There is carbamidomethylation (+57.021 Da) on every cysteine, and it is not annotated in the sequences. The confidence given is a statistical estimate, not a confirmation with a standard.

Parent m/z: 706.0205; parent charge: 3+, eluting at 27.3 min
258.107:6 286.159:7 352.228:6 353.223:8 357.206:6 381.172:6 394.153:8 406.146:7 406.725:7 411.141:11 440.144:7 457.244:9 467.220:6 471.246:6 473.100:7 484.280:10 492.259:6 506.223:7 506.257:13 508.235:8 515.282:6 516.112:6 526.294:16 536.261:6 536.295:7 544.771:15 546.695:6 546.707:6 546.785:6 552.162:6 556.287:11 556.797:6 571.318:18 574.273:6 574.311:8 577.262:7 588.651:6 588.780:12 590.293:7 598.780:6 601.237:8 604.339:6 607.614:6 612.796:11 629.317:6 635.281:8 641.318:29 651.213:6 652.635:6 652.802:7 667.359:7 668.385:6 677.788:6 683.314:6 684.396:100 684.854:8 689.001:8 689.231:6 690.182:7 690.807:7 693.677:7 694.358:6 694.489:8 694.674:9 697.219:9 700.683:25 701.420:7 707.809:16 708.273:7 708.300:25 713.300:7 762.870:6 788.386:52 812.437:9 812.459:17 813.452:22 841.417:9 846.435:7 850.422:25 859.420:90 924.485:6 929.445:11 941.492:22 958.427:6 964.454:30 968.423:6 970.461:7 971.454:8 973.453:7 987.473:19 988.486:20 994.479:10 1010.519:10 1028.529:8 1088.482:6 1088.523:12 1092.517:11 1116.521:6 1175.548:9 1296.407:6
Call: KLQNSIQESTQAFDEHLK
How sure: 0.99
Molecular formula: C91H146N26O32
Monoisotopic mass: 2115.0596 Da
Share of listed intensity explained: 46%
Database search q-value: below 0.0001
Order taken from the database: L2-N4, E15-K18
Peak annotations: y4 (526.294); y5 (641.318); y6 (788.386); y7 (859.420); y8 (987.473); y9 (1088.523); y9++ (544.771); y10 (1175.548); y11++ (652.802); y17++ (994.479); b4 (484.280); b5 (571.318); b5++ (286.159); b6 (684.396); b7 (812.459); b7++ (406.725); b8 (941.492); b8++ (471.246); b9 (1028.529); b11++ (629.317); y7-H2O (841.417); y8-NH3 (970.461); y9-NH3++ (536.261); b3-H2O (352.228); b6-NH3 (667.359); b9-H2O (1010.519); b9-NH3++ (506.257); b10-H2O++ (556.287); int(QE) (258.107)

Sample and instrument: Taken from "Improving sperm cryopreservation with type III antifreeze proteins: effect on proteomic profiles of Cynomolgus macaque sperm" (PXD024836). Recorded for this sample: organism: Macaca fascicularis; material: sperm. The proteins had been digested by trypsin. What were the spectra measured on? timsTOF Pro.